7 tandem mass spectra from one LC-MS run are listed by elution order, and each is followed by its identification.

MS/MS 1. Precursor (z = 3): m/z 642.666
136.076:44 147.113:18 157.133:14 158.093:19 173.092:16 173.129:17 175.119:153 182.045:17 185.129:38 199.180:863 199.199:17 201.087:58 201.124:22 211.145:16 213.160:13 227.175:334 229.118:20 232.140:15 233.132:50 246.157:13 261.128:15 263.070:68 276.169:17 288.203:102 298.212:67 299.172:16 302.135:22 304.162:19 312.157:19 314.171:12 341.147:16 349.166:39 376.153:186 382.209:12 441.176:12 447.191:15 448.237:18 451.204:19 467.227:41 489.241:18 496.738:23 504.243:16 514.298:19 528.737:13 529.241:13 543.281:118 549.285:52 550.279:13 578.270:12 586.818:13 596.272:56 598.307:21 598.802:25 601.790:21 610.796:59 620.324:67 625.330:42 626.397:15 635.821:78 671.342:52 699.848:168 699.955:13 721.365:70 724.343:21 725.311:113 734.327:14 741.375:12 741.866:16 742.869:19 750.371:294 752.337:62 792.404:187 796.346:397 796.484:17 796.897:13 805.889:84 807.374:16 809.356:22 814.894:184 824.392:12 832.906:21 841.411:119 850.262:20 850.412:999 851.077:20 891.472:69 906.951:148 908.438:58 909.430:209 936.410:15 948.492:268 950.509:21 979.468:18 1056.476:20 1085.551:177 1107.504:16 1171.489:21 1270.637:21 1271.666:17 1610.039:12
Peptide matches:
* IIAETGAGQHGVATATVCAR (confidence 90%)
Protein's organism: Paracoccus denitrificans
Labelled peaks: y18++ (850.412), a2 (199.180), b2 (227.175), y16++ (750.371), y10 (948.492), y8 (792.404), y17++ (814.894), y11 (1085.551), y15++ (699.848), y1 (175.119), y19++ (906.951), y18-H2O++ (841.411), y11++ (543.281), y17-H2O++ (805.889), y13++ (635.821), y7 (721.365), y9 (891.472), y6 (620.324), b3 (298.212), int AE (201.087), y5 (549.285), y14++ (671.342), y3 (349.166), int IA (185.129), y12-NH3++ (598.802), int AET (302.135), int TV (201.124), y12-H2O++ (598.307), y13 (1270.637), y1-NH3 (158.093), y4 (448.237), int TV-CO (173.129), int AT (173.092), y16-NH3++ (741.866), int IA-CO (157.133), y2 (246.157), int IAE (314.171), y16-H2O++ (741.375)

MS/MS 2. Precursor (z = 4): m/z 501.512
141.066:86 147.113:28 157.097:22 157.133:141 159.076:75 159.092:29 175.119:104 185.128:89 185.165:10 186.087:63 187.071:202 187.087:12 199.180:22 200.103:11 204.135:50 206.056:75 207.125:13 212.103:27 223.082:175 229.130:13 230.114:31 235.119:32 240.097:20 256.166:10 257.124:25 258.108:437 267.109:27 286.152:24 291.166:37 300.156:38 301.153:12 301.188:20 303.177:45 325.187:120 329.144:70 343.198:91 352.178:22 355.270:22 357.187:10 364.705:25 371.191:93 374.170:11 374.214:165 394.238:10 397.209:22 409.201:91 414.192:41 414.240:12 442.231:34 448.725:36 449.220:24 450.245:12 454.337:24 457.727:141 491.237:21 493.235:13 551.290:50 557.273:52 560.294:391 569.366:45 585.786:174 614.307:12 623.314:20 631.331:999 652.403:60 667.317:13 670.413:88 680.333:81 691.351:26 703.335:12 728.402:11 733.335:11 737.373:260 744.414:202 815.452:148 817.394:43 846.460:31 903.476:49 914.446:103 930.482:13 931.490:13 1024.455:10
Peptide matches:
* KIIVDTYGGAAPHGGGAFSGK (confidence 99%)
Matched intensity: 20%
Bonds covered: 13 of 20
Protein's organism: Paracoccus denitrificans
Labelled peaks: y14++ (585.786), y10++ (457.727), y10 (914.446), y9++ (409.201), b6 (670.413), y8 (680.333), int GGA (186.087), b6-H2O (652.403), y13++ (557.273), y2 (204.135), b5 (569.366), y9 (817.394), y3 (291.166), y10-H2O++ (448.725), y1 (147.113), int GGAA (257.124), b4 (454.337), b3 (355.270), y7 (623.314), y15++ (667.317), int GAA (200.103)
Probable co-eluting peptide: ADAIAWAQR [z=2] - y1 (175.119), b2 (187.071), b3 (258.108), y2 (303.177), b4 (371.191), y3 (374.214), b5 (442.231), y4 (560.294), y5 (631.331), y6 (744.414), y7 (815.452), y8 (930.482)

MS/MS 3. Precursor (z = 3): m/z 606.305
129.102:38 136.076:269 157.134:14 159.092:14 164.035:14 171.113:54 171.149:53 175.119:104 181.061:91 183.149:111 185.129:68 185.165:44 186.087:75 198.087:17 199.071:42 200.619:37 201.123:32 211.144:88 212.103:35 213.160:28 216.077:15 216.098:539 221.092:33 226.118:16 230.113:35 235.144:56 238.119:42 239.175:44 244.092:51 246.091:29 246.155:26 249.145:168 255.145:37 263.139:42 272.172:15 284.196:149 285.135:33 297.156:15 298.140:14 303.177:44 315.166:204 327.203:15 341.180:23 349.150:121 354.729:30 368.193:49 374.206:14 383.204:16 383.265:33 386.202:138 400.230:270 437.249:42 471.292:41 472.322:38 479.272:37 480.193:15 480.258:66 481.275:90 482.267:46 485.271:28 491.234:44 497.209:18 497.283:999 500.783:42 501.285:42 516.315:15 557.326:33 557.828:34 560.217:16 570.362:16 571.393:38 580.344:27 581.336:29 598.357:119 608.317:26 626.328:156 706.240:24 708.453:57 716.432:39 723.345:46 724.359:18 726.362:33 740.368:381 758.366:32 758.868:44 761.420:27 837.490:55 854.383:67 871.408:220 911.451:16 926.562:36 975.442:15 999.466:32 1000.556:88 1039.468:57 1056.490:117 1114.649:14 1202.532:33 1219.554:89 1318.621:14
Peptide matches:
* SQVALVYGQMNEPPGAR (confidence 99%)
Matched intensity: 76%
Bonds covered: 15 of 16
Protein's organism: Paracoccus denitrificans
Labelled peaks: y5 (497.283), b2 (216.098), y7 (740.368), y4 (400.230), immonium Y (136.076), y8 (871.408), b3 (315.166), y5++ (249.145), y6 (626.328), int VAL (284.196), b4 (386.202), int YGQ (349.150), b6 (598.357), y10 (1056.490), y1 (175.119), b5-H2O (481.275), y11 (1219.554), int GQ (186.087), int AL (185.129), y8-NH3 (854.383), y5-NH3 (480.258), y10-NH3 (1039.468), int VY-CO (235.144), int VA (171.113), int NE (244.092), b4-H2O (368.193), y7-NH3 (723.345), int LV-CO (185.165), y9-H2O++ (491.234), y3 (303.177), b2-NH3 (199.071), int VY (263.139), y4++ (200.619), y11-NH3 (1202.532), int YG (221.092), int VALV (383.265), y9 (999.466), int MN (246.091), int LV (213.160), b7 (761.420), b6-H2O (580.344), y6-H2O (608.317), y2 (246.155), b2-H2O (198.087), y4-NH3 (383.204), a6 (570.362), int PGA (226.118), b3-H2O (297.156), int YGQM (480.193), b3-NH3 (298.140), int AL-CO (157.134), y12 (1318.621)

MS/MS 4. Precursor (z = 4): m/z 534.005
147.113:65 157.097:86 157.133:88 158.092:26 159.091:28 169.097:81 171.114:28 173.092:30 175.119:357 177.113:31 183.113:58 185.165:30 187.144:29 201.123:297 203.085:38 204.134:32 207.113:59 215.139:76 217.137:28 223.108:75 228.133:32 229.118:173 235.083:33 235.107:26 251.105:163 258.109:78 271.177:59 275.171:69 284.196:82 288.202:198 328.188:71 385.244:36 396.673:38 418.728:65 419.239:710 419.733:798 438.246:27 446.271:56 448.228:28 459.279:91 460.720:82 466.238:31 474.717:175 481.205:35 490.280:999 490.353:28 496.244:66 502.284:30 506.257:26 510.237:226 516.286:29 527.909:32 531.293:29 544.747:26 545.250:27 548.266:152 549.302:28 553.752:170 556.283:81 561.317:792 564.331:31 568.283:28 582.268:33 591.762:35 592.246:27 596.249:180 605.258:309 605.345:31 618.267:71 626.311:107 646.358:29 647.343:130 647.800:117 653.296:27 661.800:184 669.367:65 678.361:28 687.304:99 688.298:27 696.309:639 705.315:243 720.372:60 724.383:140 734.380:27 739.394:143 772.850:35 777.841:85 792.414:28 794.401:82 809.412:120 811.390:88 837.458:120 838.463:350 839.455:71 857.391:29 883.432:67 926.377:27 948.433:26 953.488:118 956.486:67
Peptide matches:
* GVATHSSGNHASCLSYAAMLR (confidence 90%)
Protein's organism: Paracoccus denitrificans
Labelled peaks: y4 (490.280), y5 (561.317), y3 (419.239), b15-H2O++ (696.309), y1 (175.119), b13++ (605.258), int LS (201.123), b15++ (705.315), b11++ (510.237), y2 (288.202), b14++ (661.800), b13-H2O++ (596.249), b10++ (474.717), b12++ (553.752), y6 (724.383), b2 (157.097), b16-H2O++ (777.841), int YA-CO (207.113), y2-NH3 (271.177), int LS-H2O (183.113), int AM (203.085), b3 (228.133), b5 (466.238), int AT (173.092), int VA (171.114), b5-H2O (448.228), a5 (438.246), b12-H2O++ M+1 (545.250), int YA (235.107), b12-H2O++ (544.747), y1-NH3 (158.092), b10 (948.433)

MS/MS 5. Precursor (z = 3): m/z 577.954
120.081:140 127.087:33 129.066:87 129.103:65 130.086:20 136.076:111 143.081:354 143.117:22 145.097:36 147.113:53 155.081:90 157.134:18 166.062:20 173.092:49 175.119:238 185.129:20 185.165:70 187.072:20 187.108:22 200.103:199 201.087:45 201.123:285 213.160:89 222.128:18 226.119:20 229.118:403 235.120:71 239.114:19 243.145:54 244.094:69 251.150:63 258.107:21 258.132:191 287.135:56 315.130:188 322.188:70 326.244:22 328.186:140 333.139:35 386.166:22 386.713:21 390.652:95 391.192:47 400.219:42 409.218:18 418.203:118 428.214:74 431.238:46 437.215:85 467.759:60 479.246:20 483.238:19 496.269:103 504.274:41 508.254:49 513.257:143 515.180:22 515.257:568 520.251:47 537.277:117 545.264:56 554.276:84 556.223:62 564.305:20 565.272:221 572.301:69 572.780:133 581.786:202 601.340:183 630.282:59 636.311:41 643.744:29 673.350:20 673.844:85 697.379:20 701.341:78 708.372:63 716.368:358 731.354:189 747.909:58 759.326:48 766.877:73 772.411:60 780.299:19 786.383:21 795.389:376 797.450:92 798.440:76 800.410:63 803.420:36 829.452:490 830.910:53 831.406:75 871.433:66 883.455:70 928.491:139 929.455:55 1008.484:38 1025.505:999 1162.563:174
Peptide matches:
* AAGADAIHPGYGFLSER (confidence 99%)
Matched intensity: 43%
Bonds covered: 12 of 16
Protein's organism: Paracoccus denitrificans
Labelled peaks: y9 (1025.505), y15++ (795.389), b2 (143.081), y1 (175.119), y10++ (581.786), b3 (200.103), y13++ (731.354), int AGAD (315.130), y10 (1162.563), y9++ (513.257), immonium F (120.081), y10-H2O++ (572.780), immonium Y (136.076), int DAIH (437.215), y12++ (673.844), y16+++ (554.276), y16++ M+1 (831.406), y14++ (766.877), int AIH (322.188), int GAD (244.094), y7 (871.433), y6 (708.372), y2-NH3 (287.135), y16++ (830.910), y3 (391.192), y4 (504.274), y9-NH3 (1008.484), b5 (386.166), int ADA (258.107), b9-H2O (786.383)

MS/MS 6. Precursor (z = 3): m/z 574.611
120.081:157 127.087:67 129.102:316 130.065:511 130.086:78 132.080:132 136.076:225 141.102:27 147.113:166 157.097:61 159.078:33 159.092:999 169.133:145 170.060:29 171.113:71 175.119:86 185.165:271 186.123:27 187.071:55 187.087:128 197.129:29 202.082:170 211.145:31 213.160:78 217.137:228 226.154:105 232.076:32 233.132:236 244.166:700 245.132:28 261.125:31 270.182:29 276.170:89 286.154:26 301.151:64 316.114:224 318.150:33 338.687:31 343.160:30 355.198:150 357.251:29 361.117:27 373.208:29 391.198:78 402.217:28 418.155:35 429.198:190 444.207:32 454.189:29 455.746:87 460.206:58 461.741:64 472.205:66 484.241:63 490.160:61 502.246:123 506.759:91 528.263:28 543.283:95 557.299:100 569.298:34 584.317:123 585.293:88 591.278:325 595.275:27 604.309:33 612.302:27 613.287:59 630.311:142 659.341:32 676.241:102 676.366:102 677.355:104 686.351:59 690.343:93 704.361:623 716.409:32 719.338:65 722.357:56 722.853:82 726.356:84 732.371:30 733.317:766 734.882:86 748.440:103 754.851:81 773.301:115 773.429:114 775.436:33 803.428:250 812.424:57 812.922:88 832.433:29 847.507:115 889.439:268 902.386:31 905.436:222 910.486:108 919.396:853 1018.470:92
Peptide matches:
* FKDAEIVWCQEEPK (confidence 90%)
Protein's organism: Paracoccus denitrificans
Labelled peaks: immonium W (159.092), y7 (919.396), y6 (733.317), y2 (244.166), b6 (704.361), b5 (591.278), y1-H2O (129.102), int IV-CO (185.165), b7 (803.428), int DAE (316.114), int DAEI (429.198), y1 (147.113), immonium F (120.081), y3-H2O (355.198), y5 (630.311), y4 (502.246), y2-H2O (226.154), a6 (676.366), y8 (1018.470), b2 (276.170), int IV (213.160), b3 (391.198), y1-NH3 (130.086), y4-H2O (484.241), int CQEE (490.160), b6-H2O (686.351), y5-NH3 (613.287), y7++ (460.206), int DA (187.071), int WCQ (418.155), a7 (775.436), int DA-CO (159.078), int KDAE (444.207), int CQ (232.076), y3 (373.208), b7++ (402.217), y5-H2O (612.302), int CQE (361.117), int VW (286.154)
Probable co-eluting peptide: M(ox)IGLDAEWAK [z=2] - b2 (261.125), b3 (318.150), y5 (604.309), y6 (719.338), y8 (889.439)

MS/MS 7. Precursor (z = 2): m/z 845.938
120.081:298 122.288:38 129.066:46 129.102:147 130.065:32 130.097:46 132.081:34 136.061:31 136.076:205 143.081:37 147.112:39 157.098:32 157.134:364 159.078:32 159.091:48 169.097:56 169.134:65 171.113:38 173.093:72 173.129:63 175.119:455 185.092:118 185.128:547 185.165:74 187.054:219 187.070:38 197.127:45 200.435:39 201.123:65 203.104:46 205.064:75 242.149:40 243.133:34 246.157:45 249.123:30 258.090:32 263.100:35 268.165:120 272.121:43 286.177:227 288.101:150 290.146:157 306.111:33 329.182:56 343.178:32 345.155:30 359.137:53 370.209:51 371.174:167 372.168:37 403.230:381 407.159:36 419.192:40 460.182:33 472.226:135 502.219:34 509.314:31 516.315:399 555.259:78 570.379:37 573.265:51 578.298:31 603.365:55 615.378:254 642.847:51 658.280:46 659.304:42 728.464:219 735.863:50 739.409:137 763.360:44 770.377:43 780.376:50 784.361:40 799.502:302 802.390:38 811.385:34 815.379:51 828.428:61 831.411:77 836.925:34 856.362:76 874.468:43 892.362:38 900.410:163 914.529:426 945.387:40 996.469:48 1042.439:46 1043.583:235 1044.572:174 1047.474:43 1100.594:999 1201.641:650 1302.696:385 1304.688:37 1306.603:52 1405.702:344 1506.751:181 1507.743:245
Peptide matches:
* LATCTTGEDALVILDR (confidence 90%)
Protein's organism: Paracoccus denitrificans
Labelled peaks: y10 (1100.594), y11 (1201.641), b2 (185.128), y1 (175.119), y8 (914.529), y4 (516.315), y12 (1302.696), y3 (403.230), a2 (157.134), y13 (1405.702), y7 (799.502), y5 (615.378), y14 M+1 (1507.743), y9 (1043.583), b3 (286.177), int TC-H2O (187.054), y6 (728.464), y14 (1506.751), b4-H2O (371.174), y2 (290.146), int TCT-H2O (288.101), b5-H2O (472.226), b3-H2O (268.165), int TT-H2O (185.092), int TC (205.064), int AT (173.093), b6-H2O (573.265), y12-H2O++ (642.847), int TT (203.104), b10-H2O (945.387), b9 (892.362), int GE (187.070), int TCTT (407.159), prec-H2O++ (836.925), int TCT (306.111), int TG (159.078)

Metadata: The origin of the sample is Paracoccus denitrificans SD1. The digestion used trypsin. Data were collected with HCD fragmentation on Orbitrap Exploris 480.